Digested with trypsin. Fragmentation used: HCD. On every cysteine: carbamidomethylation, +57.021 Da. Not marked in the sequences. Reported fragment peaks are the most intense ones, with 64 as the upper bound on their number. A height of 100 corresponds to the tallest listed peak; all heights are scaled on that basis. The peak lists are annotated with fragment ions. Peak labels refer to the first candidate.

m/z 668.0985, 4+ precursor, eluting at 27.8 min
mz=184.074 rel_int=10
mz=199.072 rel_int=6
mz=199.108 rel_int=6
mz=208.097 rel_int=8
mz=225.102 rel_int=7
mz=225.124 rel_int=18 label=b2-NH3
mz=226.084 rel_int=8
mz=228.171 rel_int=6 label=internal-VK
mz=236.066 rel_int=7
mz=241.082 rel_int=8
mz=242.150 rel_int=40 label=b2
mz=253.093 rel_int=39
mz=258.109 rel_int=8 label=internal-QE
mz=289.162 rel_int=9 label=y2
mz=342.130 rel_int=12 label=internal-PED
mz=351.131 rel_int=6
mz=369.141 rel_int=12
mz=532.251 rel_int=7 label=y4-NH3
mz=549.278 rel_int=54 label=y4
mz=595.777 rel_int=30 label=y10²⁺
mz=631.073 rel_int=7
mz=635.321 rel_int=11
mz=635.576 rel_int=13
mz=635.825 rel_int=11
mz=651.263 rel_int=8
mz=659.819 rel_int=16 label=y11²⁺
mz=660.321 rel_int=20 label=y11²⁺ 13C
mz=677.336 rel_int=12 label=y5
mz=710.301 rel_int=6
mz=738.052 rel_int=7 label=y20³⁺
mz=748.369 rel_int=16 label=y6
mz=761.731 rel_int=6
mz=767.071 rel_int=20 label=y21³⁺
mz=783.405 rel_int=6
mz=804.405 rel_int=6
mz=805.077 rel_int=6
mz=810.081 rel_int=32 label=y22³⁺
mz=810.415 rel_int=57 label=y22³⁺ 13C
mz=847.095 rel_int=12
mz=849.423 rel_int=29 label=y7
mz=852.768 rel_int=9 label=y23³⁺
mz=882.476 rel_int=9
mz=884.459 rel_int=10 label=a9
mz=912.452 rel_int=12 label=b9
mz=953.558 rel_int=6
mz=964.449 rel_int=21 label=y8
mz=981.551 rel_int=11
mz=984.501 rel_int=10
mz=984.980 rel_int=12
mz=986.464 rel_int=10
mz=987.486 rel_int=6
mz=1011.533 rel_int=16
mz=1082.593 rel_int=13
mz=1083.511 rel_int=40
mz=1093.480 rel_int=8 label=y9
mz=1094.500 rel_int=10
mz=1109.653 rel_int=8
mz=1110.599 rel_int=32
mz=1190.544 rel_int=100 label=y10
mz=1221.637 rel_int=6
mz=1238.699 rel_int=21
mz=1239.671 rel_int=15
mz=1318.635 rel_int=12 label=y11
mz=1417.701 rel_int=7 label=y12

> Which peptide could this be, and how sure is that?
IQESGGSRPQIVVKPEDTAQPYNR (high, 99%)

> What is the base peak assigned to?
The peak at m/z 1190.544 comes from y10, that is, the last 10 residues (PEDTAQPYNR), charge 1+.